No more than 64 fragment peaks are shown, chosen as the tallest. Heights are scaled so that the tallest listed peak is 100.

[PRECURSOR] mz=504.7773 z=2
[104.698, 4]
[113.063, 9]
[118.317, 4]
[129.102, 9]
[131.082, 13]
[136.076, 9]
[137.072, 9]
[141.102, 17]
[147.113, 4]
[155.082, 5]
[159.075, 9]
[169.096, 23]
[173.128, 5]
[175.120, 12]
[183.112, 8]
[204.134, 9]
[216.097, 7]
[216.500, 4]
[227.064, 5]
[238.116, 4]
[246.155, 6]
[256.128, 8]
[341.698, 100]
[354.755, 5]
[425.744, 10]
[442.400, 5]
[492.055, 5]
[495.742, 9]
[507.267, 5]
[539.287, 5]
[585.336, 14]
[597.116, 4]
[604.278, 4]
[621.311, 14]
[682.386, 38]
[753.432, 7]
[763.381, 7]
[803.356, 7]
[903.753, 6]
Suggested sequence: SAPAPPGGAVGK
Chance of being right: 99%
Next best: none in contention
PTMs: none
Molecular formula: C44H73N13O14
Theoretical neutral mass: 1007.5400 Da
Precursor error: +0.1 ppm
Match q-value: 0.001
Observed mass: 1007.540 Da
Peptide ends: one end was not made by the enzyme
Stretches of unproven order: S1-A2, P6-V10
Fragment ions:
341.698,y8²⁺
682.386,y8
169.096,internal AP
141.102,internal AP-CO
585.336,y7
131.082,a2
425.744,y10²⁺
129.102,y1-H2O
204.134,y2
159.075,b2
256.128,b3
753.432,y9
155.082,internal PG
147.113,y1
238.116,b3-H2O

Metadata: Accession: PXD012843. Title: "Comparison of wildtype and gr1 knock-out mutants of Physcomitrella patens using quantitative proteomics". Species sampled: Physcomitrium patens. The sample: material: protonema; treatment: high light; time: 1 h; mixed genotypes: wild type background (plastid roGFP2 sensor line) and gr1 knockout. enzyme=trypsin. The fragmentation method was HCD, and the measurements were made on Q Exactive.